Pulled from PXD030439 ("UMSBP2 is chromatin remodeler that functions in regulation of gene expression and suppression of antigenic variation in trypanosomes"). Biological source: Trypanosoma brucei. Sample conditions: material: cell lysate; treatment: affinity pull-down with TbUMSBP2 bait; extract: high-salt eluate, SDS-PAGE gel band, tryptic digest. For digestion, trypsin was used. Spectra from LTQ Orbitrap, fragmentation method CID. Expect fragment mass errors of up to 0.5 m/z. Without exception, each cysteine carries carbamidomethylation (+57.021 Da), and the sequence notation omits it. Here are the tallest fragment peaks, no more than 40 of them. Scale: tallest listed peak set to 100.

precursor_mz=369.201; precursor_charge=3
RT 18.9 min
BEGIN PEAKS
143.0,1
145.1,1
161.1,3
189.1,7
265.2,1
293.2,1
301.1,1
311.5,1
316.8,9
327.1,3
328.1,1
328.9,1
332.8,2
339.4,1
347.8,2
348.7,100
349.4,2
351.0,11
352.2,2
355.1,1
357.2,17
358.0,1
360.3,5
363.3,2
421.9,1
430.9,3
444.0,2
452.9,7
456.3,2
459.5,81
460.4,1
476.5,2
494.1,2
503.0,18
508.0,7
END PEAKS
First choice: TSGIDLSKER
Confidence in the match: 90%
Not ruled out: n/a
Elemental formula: C45H80N14O18
Calculated monoisotopic mass: 1104.5775 Da
Share of listed intensity explained: 40%
Protein's organism: Trypanosoma brucei
Neutral mass: 1104.581 Da
Residues whose order the peaks leave open: I4-D5, L6-R10
Explained peaks: 161.1 -> a2, 189.1 -> b2, 316.8 -> y5²⁺, 363.3 -> prec-H2O³⁺, 430.9 -> y7²⁺, 459.5 -> y8²⁺, 503.0 -> y9²⁺